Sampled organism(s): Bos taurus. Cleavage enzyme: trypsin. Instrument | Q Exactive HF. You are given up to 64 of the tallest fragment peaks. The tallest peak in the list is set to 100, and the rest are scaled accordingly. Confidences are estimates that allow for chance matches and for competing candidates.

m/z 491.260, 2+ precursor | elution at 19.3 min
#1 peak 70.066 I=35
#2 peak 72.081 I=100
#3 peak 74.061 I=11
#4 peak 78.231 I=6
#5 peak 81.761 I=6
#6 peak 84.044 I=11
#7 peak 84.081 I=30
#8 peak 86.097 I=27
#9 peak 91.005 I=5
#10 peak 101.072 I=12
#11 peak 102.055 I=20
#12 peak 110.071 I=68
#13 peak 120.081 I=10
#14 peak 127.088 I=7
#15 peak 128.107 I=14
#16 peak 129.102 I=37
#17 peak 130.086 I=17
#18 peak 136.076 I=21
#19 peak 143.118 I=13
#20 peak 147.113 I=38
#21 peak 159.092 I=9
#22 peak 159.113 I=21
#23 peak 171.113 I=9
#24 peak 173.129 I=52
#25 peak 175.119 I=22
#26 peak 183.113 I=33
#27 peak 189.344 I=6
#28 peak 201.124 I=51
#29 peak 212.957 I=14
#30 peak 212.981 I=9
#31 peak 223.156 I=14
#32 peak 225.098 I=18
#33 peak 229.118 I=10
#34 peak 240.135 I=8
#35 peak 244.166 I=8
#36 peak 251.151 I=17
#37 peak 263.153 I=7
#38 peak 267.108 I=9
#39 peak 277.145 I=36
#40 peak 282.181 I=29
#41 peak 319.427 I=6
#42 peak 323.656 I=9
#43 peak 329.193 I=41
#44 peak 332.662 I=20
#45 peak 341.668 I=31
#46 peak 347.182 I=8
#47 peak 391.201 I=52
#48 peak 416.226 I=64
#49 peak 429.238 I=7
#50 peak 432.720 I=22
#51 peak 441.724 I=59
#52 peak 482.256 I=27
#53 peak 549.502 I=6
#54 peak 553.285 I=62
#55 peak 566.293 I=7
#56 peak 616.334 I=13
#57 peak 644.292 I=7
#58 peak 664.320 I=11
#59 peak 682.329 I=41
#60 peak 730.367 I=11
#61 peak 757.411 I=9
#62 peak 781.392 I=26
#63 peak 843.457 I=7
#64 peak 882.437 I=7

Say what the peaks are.
y1+ = 175.119 | y3+ = 329.193 | y4+ = 416.226 | y5+ = 553.285 | y5++ = 277.145 | y6+ = 682.329 | y6++ = 341.668 | y7+ = 781.392 | y7++ = 391.201 | y8+ = 882.437 | y8++ = 441.724 | b2+ = 201.124 | b4+ = 429.238 | b5+ = 566.293 | y6-H2O+ = 664.320 | y6-H2O++ = 332.662 | y8-H2O++ = 432.720 | b2-H2O+ = 183.113 | b3-H2O+ = 282.181 | a2+ = 173.129 | parent-H2O++ = 482.256 | HS internal = 225.098 | VE internal = 229.118 | EH internal = 267.108 | immonium P = 70.066 | immonium V = 72.081 | immonium T = 74.061 | immonium E-H2O = 84.044 | immonium E = 102.055 | immonium H = 110.071

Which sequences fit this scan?
VTVEHSPGR
Confidence in the match: firm

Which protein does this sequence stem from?
Protein FAM151A (FAM151A, F1N3E9), residues 538 to 546.

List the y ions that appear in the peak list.
y1, y3, y4, y5, y6, y7 and y8.

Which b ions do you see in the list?
b2, b4 and b5.